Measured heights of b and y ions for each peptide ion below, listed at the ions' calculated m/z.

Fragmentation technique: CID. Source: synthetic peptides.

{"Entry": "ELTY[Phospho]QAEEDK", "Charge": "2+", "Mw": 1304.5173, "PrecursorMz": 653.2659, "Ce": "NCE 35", "ions": [[243.1339, 2, "b2"], [262.1397, 9, "y2"], [344.1816, 2, "b3"], [391.1823, 18, "y3"], [481.6788, 2, "y7²⁺"], [520.2249, 22, "y4"], [532.2026, 100, "y8²⁺"], [587.2112, 2, "b4"], [588.7446, 2, "y9²⁺"], [591.2620, 32, "y5"], [715.2698, 2, "b5"], [719.3206, 30, "y6"], [786.3069, 2, "b6"], [915.3495, 4, "b7"], [962.3503, 23, "y7"], [1044.3921, 3, "b8"], [1063.3979, 16, "y8"], [1159.4191, 2, "b9"]]}

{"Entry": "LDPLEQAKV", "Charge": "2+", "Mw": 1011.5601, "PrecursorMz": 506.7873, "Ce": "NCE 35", "ions": [[229.1183, 11, "b2"], [246.1812, 1, "y2"], [392.7318, 100, "y7²⁺"], [439.2551, 3, "b4"], [445.2769, 1, "y4"], [448.2478, 6, "b8²⁺"], [450.2453, 2, "y8²⁺"], [568.2977, 4, "b5"], [574.3195, 3, "y5"], [687.4036, 1, "y6"], [696.3563, 1, "b6"], [767.3934, 4, "b7"], [784.4564, 29, "y7"], [895.4883, 2, "b8"]]}

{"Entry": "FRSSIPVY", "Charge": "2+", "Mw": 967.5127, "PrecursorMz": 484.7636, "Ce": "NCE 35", "ions": [[182.0812, 33, "y1"], [344.6925, 18, "b6²⁺"], [378.2024, 80, "y3"], [394.2267, 32, "b7²⁺"], [591.3250, 100, "b5"], [688.3777, 1, "b6"], [787.4461, 85, "b7"]]}

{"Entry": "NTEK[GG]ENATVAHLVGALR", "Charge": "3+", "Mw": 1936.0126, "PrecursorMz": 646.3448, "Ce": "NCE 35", "ions": [[208.6344, 2, "y4²⁺"], [216.0979, 6, "b2"], [258.1686, 3, "y5²⁺"], [288.2030, 3, "y2"], [294.1428, 2, "b4²⁺"], [314.7107, 3, "y6²⁺"], [345.1405, 5, "b3"], [358.6641, 8, "b5²⁺"], [359.2401, 6, "y3"], [383.2401, 14, "y7²⁺"], [415.6856, 3, "b6²⁺"], [416.2616, 26, "y4"], [418.7587, 12, "y8²⁺"], [451.2041, 3, "b7²⁺"], [468.2929, 14, "y9²⁺"], [501.7280, 6, "b8²⁺"], [515.3300, 52, "y5"], [518.8167, 20, "y10²⁺"], [551.2622, 6, "b9²⁺"], [554.3353, 18, "y11²⁺"], [586.7808, 12, "b10²⁺"], [587.2784, 14, "b4"], [611.3568, 49, "y12²⁺"], [628.4141, 100, "y6"], [655.3102, 6, "b11²⁺"], [675.8781, 72, "y13²⁺"], [711.8522, 8, "b12²⁺"], [716.3210, 8, "b5"], [761.3864, 12, "b13²⁺"], [765.4730, 28, "y7"], [789.8972, 9, "b14²⁺"], [796.9470, 52, "y14²⁺"], [825.4157, 6, "b15²⁺"], [830.3639, 9, "b6"], [836.5101, 22, "y8"], [861.4683, 74, "y15²⁺"], [881.9578, 9, "b16²⁺"], [901.4010, 5, "b7"], [911.9921, 12, "y16²⁺"], [935.5785, 11, "y9"], [1002.4487, 2, "b8"], [1036.6262, 3, "y10"], [1101.5171, 2, "b9"], [1172.5542, 3, "b10"]]}

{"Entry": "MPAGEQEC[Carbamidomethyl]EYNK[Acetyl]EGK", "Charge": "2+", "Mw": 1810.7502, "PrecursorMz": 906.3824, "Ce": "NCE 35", "ions": [[300.1376, 9, "b3"], [333.1768, 5, "y3"], [357.1591, 3, "b4"], [486.2017, 11, "b5"], [503.2824, 18, "y4"], [599.7559, 6, "y9²⁺"], [614.2603, 12, "b6"], [617.3253, 27, "y5"], [663.7852, 1, "y10²⁺"], [740.2976, 10, "b12²⁺"], [743.3029, 14, "b7"], [756.8172, 2, "y12²⁺"], [780.3887, 33, "y6"], [792.3358, 12, "y13²⁺"], [804.8189, 1, "b13²⁺"], [833.3296, 2, "b14²⁺"], [840.8621, 100, "y14²⁺"], [909.4312, 1, "y7"], [1032.3761, 13, "b9"], [1069.4619, 56, "y8"], [1195.4395, 15, "b10"], [1198.5045, 42, "y9"], [1309.4824, 25, "b11"], [1326.5631, 37, "y10"], [1455.6056, 9, "y11"], [1479.5879, 10, "b12"], [1512.6271, 34, "y12"], [1583.6642, 18, "y13"], [1608.6305, 15, "b13"], [1665.6520, 3, "b14"], [1680.7170, 2, "y14"]]}

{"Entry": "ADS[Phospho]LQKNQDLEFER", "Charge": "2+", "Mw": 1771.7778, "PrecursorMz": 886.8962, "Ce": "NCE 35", "ions": [[304.1616, 4, "y2"], [451.2299, 33, "y3"], [468.7247, 2, "y7²⁺"], [580.2725, 26, "y4"], [589.7936, 12, "y9²⁺"], [595.2123, 8, "b5"], [597.2635, 1, "b10²⁺"], [653.8229, 10, "y10²⁺"], [693.3566, 78, "y5"], [710.3650, 100, "y11²⁺"], [723.3073, 5, "b6"], [793.8641, 71, "y12²⁺"], [808.3835, 29, "y6"], [837.3502, 7, "b7"], [851.3776, 3, "y13²⁺"], [936.4421, 14, "y7"], [965.4088, 6, "b8"], [1050.4851, 71, "y8"], [1080.4358, 22, "b9"], [1178.5801, 35, "y9"], [1193.5198, 5, "b10"], [1306.6385, 15, "y10"], [1322.5624, 10, "b11"], [1419.7227, 4, "y11"], [1469.6309, 2, "b12"], [1598.6735, 7, "b13"]]}

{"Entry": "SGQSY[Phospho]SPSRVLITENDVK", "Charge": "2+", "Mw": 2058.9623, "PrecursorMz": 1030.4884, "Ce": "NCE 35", "ions": [[360.1514, 2, "b4"], [361.2082, 2, "y3"], [475.2511, 14, "y4"], [515.7926, 2, "y9²⁺"], [565.2373, 1, "b10²⁺"], [593.8431, 3, "y10²⁺"], [603.1810, 4, "b5"], [604.2937, 10, "y5"], [621.7794, 2, "b11²⁺"], [637.3591, 2, "y11²⁺"], [678.3214, 3, "b12²⁺"], [685.8856, 4, "y12²⁺"], [690.2131, 4, "b6"], [705.3414, 50, "y6"], [728.8452, 2, "b13²⁺"], [729.4016, 3, "y13²⁺"], [787.2658, 3, "b7"], [793.3665, 2, "b14²⁺"], [818.4254, 24, "y7"], [850.3880, 2, "b15²⁺"], [850.9164, 11, "y14²⁺"], [874.2979, 4, "b8"], [894.4324, 21, "y15²⁺"], [907.9015, 8, "b16²⁺"], [931.5095, 13, "y8"], [957.4357, 17, "b17²⁺"], [958.4617, 5, "y16²⁺"], [986.9724, 24, "y17²⁺"], [1129.4674, 23, "b10"], [1186.6790, 5, "y10"], [1242.5514, 42, "b11"], [1273.7111, 3, "y11"], [1355.6355, 100, "b12"], [1370.7638, 17, "y12"], [1456.6832, 5, "b13"], [1457.7958, 14, "y13"], [1585.7258, 19, "b14"], [1699.7687, 6, "b15"], [1700.8254, 6, "y14"], [1814.7957, 51, "b16"], [1913.8640, 6, "b17"]]}

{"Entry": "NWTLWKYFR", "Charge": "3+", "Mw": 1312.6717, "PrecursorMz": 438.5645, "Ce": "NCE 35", "ions": [[243.1290, 2, "y3²⁺"], [301.1295, 8, "b2"], [307.1765, 5, "y4²⁺"], [322.1874, 5, "y2"], [400.2161, 13, "y5²⁺"], [415.2214, 1, "b6²⁺"], [456.7581, 14, "y6²⁺"], [485.2507, 14, "y3"], [507.2820, 100, "y7²⁺"], [600.3217, 14, "y8²⁺"], [613.3456, 1, "y4"]]}

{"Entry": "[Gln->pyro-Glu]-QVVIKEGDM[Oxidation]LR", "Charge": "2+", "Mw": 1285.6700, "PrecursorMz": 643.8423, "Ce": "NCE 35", "ions": [[288.2030, 2, "y2"], [310.1761, 14, "b3"], [369.2133, 1, "b7²⁺"], [423.2602, 14, "b4"], [426.7267, 1, "b8²⁺"], [432.7158, 27, "y7²⁺"], [435.2384, 48, "y3"], [489.2579, 32, "y8²⁺"], [500.2444, 1, "b9²⁺"], [538.7921, 16, "y9²⁺"], [550.2654, 7, "y4"], [551.3552, 5, "b5"], [556.7864, 5, "b10²⁺"], [588.3263, 1, "y10²⁺"], [607.2868, 69, "y5"], [680.3978, 24, "b6"], [736.3294, 100, "y6"], [737.4192, 31, "b7"], [852.4462, 49, "b8"], [864.4244, 60, "y7"], [977.5084, 8, "y8"], [1112.5657, 2, "b10"]]}